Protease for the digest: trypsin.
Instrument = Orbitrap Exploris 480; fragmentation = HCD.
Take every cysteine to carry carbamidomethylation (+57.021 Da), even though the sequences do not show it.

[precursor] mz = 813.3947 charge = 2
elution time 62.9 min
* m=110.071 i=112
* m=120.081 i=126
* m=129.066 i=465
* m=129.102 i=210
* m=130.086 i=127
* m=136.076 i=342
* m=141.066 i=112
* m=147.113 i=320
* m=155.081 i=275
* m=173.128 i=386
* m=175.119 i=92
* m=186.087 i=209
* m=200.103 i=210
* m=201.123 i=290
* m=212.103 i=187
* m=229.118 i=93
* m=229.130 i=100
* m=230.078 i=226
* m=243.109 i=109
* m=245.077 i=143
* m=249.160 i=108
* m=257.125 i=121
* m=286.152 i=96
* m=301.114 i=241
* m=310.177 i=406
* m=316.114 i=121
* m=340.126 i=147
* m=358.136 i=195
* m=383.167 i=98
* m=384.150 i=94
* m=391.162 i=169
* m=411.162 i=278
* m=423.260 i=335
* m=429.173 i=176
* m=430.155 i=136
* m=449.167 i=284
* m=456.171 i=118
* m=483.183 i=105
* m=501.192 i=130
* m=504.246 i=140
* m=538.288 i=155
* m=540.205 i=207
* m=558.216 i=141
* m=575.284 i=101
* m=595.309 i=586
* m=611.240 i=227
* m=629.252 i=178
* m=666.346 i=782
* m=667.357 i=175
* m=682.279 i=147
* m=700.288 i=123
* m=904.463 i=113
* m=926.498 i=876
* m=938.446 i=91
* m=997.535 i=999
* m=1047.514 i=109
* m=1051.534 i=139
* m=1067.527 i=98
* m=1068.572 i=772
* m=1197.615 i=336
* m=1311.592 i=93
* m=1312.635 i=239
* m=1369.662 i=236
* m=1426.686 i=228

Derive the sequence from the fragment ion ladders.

The precursor appears at m/z 813.3947 with charge 2+; its neutral mass is 1624.775 Da.

The y series is read from the C-terminus and starts from water plus a proton (19.018):
y1 147.113: +128.095 = K
y2 310.177: +163.064 = Y
y3 423.260: +113.083 = L/I
y4 538.288: +115.028 = D
y5 595.309: +57.021 = G
y6 666.346: +71.037 = A
y8 926.498: +260.152 = a gap that could be F + L/I
y9 997.535: +71.037 = A
y10 1068.572: +71.037 = A
y11 1197.615: +129.043 = E
y12 1312.635: +115.020 = D
y13 1369.662: +57.027 = G
y14 1426.686: +57.024 = G
Between the last y ion and the whole peptide (MH+): 199.10 = a gap that could be A + Q

The b series is read from the N-terminus and starts from a proton (1.007):
b ion 129.066: +128.059 = a gap that could be Q, or A + G
b ion 200.103: +71.037 = A
b ion 257.125: +57.022 = G
b ion 429.173: +172.048 = a gap that could be D + G
b ion 558.216: +129.043 = E
b ion 629.252: +71.036 = A
b ion 700.288: +71.036 = A

The steps fix (128.059 Da)AGGDEAA(260.152 Da)AGDLYK, where a mass stands for residues that they leave open. Each L may be isoleucine.

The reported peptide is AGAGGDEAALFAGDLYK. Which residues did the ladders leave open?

The gap of 128.059 is AG, calculated 128.059.
The gap of 260.152 is LF, calculated 260.152.
Peptide mass: 1624.773 Da (calculated).

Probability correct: 99%
Annotated peaks:
147.11 → y1
310.18 → y2
423.26 → y3
538.29 → y4
595.31 → y5
666.35 → y6
926.50 → y8
997.54 → y9
1068.57 → y10
1197.62 → y11
1312.64 → y12
1369.66 → y13
1426.69 → y14
129.07 → b2
200.10 → b3
257.13 → b4
429.17 → b6
558.22 → b7
629.25 → b8
700.29 → b9
129.10 → y1-H2O
130.09 → y1-NH3
411.16 → b6-H2O
540.21 → b7-H2O
611.24 → b8-H2O
682.28 → b9-H2O
229.13 → a4
186.09 → int. GAG
201.12 → int. DL-CO
229.12 → int. DL
230.08 → int. GGD
243.11 → int. GAGG
245.08 → int. DE
301.11 → int. AGGD
316.11 → int. DEA
391.16 → int. FAGD
120.08 → imm F
136.08 → imm Y